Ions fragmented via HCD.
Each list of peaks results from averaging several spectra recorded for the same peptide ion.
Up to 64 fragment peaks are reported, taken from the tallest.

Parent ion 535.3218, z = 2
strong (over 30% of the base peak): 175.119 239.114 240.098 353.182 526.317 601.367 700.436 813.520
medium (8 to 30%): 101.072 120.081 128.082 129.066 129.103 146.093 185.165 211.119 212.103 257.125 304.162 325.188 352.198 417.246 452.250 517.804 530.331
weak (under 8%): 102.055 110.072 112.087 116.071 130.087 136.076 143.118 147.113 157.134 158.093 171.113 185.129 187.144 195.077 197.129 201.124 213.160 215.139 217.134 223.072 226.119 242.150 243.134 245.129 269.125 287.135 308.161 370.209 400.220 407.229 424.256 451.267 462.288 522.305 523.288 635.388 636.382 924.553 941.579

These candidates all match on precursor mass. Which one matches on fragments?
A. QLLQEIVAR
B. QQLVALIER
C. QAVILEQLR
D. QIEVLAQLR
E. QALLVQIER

B, peptide QQLVALIER.

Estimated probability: 99%
Interpreted peaks: 175.119 (y1), 304.162 (y2), 417.246 (y3), 530.331 (y4), 601.367 (y5), 700.436 (y6), 813.520 (y7), 941.579 (y8), 257.125 (b2), 370.209 (b3), 158.093 (y1-NH3), 287.135 (y2-NH3), 400.220 (y3-NH3), 924.553 (y8-NH3), 462.288 (y8-H2O^2), 239.114 (b2-H2O), 240.098 (b2-NH3), 352.198 (b3-H2O), 353.182 (b3-NH3), 451.267 (b4-H2O), 452.250 (b4-NH3), 522.305 (b5-H2O), 523.288 (b5-NH3), 635.388 (b6-H2O), 101.072 (a1), 526.317 (precursor-H2O^2), 143.118 (int(VA-CO)), 157.134 (int(AL-CO)), 171.113 (int(VA)), 185.129 (int(AL)), 185.165 (int(LV-CO)), 213.160 (int(LV)), 215.139 (int(IE-CO)), 242.150 (int(QL)), 243.134 (int(IE)), 102.055 (imm(E)), 112.087 (imm(R-NH3)), 636.382 (b6-H2O+i)